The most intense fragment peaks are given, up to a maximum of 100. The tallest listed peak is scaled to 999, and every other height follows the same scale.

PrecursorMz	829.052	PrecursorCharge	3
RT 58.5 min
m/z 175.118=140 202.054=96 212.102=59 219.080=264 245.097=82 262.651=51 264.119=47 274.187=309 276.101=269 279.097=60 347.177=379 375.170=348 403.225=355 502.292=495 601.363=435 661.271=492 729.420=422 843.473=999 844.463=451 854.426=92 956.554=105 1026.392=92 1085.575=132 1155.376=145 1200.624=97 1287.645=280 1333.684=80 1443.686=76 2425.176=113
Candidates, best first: {"AM[Oxidation]GVPMM[Oxidation]GLDYSDEINQVVEVR": "tentative", "AM[Oxidation]GVPM[Oxidation]MGLDYSDEINQVVEVR": "tentative"}
The site of the modification is ambiguous.
Protein match: Pregnancy zone protein (Pzp, Q61838); Species: Mus musculus; Observed mass: 2484.134 Da
Peak labels under the best match:
y1: 175.118
b3-CH4SO: 212.102
b2: 219.080
y2: 274.187
b3: 276.101
internal-DY: 279.097
b4: 375.170
y3: 403.225
y4: 502.292
y5: 601.363
internal-PMM[Oxidation]GLD: 661.271
y6: 729.420
y7: 843.473
y8: 956.554
y9: 1085.575
y10: 1200.624
y11: 1287.645

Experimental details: The sample derives from Mus musculus. The sample: material: plasma-derived exosomes; treatment: macrophage depletion. The sample was digested using trypsin. MS used: Q Exactive.